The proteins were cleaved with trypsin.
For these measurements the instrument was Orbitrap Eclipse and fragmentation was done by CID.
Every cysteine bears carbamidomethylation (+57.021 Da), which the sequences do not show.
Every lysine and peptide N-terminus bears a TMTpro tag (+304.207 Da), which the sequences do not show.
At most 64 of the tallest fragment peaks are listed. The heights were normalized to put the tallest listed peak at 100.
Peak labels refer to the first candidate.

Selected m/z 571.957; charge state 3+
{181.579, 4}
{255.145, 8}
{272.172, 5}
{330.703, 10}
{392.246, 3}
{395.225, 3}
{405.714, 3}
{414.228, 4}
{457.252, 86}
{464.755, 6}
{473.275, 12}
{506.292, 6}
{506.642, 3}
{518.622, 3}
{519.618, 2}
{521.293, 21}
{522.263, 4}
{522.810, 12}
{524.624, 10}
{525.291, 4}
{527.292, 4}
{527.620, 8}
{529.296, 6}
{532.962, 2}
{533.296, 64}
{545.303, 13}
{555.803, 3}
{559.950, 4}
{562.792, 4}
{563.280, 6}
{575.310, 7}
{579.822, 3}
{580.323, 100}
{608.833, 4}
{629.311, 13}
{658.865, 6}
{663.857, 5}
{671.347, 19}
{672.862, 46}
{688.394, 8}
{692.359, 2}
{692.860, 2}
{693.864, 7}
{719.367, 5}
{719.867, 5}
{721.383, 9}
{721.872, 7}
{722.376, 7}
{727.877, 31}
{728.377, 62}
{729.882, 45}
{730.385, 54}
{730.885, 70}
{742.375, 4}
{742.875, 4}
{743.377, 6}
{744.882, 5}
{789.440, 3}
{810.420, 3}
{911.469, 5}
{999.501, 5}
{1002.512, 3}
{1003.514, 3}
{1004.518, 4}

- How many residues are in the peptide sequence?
  Length: 12 residues.

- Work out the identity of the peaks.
  272.17 y2 +PR, 457.25 y4 +GQ, 671.35 y6 +VD, 414.23 y7 2+ +R, 464.76 y8 2+ +T, 521.29 y9 2+ +L, 392.25 b1 +S, 506.29 b2 +N, 522.26 b6 2+, 629.31 b8 2+ +VD, 255.15 y2-NH3, 810.42 y7-NH3, 405.71 y7-NH3 2+, 911.47 y8-NH3, 555.80 y10-H3PO4 2+, 575.31 b3-H3PO4, 688.39 b4-H3PO4, 789.44 b5-H3PO4, 473.28 b6-H3PO4 2+, 522.81 b7-H3PO4 2+, 562.79 b7-H2O 2+, 563.28 b7-NH3 2+, 580.32 b8-H3PO4 2+, 608.83 b9-H3PO4 2+, 672.86 b10-H3PO4 2+, 721.38 b11-H3PO4 2+

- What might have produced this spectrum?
  SNS(+79.97)LTRVDGQPR (confidence 99%)